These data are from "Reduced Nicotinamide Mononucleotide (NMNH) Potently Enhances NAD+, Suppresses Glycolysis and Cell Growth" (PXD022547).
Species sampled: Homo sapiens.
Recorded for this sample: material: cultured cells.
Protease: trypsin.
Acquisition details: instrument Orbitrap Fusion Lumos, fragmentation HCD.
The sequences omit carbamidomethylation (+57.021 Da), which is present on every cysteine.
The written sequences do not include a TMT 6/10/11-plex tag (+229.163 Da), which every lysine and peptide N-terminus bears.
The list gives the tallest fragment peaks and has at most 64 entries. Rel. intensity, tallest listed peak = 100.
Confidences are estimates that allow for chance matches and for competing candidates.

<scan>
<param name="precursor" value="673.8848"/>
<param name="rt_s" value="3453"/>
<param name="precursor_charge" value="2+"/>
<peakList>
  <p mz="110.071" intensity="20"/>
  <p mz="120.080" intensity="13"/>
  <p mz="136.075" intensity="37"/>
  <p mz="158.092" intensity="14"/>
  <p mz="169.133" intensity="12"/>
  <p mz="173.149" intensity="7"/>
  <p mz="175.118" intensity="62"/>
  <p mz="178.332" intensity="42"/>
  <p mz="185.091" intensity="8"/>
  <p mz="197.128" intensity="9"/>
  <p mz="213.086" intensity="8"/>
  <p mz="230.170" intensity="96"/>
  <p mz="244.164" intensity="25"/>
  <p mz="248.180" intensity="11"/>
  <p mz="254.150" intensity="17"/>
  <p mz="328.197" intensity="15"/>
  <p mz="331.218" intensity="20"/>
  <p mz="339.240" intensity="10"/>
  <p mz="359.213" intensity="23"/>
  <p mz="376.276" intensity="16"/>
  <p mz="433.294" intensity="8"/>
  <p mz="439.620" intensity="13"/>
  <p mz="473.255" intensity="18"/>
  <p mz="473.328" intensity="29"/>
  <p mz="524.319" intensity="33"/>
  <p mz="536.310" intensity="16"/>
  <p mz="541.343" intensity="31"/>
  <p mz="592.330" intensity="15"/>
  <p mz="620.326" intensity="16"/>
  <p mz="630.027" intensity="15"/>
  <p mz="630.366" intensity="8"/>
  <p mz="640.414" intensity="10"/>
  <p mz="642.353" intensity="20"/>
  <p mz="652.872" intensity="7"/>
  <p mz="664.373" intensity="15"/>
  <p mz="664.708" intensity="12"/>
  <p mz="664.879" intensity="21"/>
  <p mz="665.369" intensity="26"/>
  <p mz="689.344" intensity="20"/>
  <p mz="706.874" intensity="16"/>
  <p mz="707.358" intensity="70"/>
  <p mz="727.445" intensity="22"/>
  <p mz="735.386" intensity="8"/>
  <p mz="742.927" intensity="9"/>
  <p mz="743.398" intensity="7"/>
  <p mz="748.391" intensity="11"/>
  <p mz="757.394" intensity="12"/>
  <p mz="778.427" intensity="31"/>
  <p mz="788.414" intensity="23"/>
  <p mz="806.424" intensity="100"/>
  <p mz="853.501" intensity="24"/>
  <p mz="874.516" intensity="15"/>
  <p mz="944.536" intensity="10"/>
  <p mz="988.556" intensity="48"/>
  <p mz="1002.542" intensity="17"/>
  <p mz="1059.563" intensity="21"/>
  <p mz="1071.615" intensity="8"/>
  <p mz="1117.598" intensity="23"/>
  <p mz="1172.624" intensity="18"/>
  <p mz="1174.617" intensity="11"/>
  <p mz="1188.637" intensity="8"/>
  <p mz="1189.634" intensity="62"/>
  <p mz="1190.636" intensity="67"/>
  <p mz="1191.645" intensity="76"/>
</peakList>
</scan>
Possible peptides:
1. ENFSVPVGLR, probability 99%
Modified residues: only the fixed ones; Chemical formula: C58[13C]4H100N15[15N]O17; Calculated monoisotopic mass: 1345.7557 Da; Mass error: -0.5 ppm; Matched intensity: 54%; Bond coverage: 8 of 9; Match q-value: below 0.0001; Source protein: 5'-3' exoribonuclease 1 (XRN1, Q8IZH2); Neutral mass: 1345.755 Da; Residues the ladder does not order: P6-V7
Annotated peaks: 175.12 = y_1, 541.34 = y_5, 640.41 = y_6, 727.45 = y_7, 874.52 = y_8, 988.56 = y_9, 359.21 = b_1, 473.26 = b_2, 620.33 = b_3, 707.36 = b_4, 806.42 = b_5, 1002.54 = b_7, 1059.56 = b_8, 158.09 = y_1-NH3, 328.20 = y_3-NH3, 524.32 = y_5-NH3, 689.34 = b_4-H2O, 788.41 = b_5-H2O, 331.22 = a_1, 592.33 = a_3, 778.43 = a_5, 664.88 = precursor-H2O^2, 665.37 = precursor-NH3^2, 169.13 = internal VP-CO, 197.13 = internal VP, 254.15 = internal PVG, 120.08 = F immonium, 230.17 = whole tag